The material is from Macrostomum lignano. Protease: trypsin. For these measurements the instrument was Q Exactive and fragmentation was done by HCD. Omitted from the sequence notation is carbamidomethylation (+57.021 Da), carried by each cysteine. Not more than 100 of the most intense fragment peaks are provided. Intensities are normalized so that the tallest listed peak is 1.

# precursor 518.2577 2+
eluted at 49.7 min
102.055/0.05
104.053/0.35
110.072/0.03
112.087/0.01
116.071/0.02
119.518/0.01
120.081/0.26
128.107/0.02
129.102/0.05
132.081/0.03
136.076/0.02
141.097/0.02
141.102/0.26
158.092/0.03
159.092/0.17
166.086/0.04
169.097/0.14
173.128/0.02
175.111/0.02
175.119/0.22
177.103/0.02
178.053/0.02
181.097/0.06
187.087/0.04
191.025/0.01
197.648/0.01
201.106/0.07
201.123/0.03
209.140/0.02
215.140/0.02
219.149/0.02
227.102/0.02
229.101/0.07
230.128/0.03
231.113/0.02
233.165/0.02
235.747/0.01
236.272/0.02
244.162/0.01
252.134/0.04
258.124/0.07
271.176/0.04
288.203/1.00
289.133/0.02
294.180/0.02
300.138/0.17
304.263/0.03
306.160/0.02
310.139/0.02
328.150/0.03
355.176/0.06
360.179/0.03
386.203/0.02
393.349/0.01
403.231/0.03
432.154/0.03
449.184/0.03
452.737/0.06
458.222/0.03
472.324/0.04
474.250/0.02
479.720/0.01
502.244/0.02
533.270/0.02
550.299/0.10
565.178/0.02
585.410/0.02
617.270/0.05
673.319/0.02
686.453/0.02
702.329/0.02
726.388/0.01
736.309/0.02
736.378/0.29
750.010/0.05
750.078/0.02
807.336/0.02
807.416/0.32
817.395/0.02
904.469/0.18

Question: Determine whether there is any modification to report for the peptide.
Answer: No.

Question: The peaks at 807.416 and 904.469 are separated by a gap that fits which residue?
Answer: Peak-to-peak difference 97.053; matches proline (P), residue mass 97.053.

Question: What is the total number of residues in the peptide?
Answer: 8 residues in total.

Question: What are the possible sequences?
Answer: MPAWFDIR, 99%

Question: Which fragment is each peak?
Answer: 175.119 -> y1, 288.203 -> y2, 403.231 -> y3, 550.299 -> y4, 736.378 -> y5, 807.416 -> y6, 904.469 -> y7, 452.737 -> y7++, 229.101 -> b2, 300.138 -> b3, 158.092 -> y1-NH3, 271.176 -> y2-NH3, 386.203 -> y3-NH3, 533.270 -> y4-NH3, 360.179 -> y5-NH3++, 201.106 -> a2, 141.102 -> PA-CO internal, 169.097 -> PA internal, 230.128 -> AW-CO internal, 258.124 -> AW internal, 355.176 -> PAW internal, 449.184 -> WFD internal, 502.244 -> PAWF internal, 617.270 -> PAWFD internal, 104.053 -> immonium M, 112.087 -> immonium R-NH3, 120.081 -> immonium F, 159.092 -> immonium W

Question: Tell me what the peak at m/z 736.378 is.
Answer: Peak at m/z 736.378, assigned y5: the last 5 residues (WFDIR), charge 1+.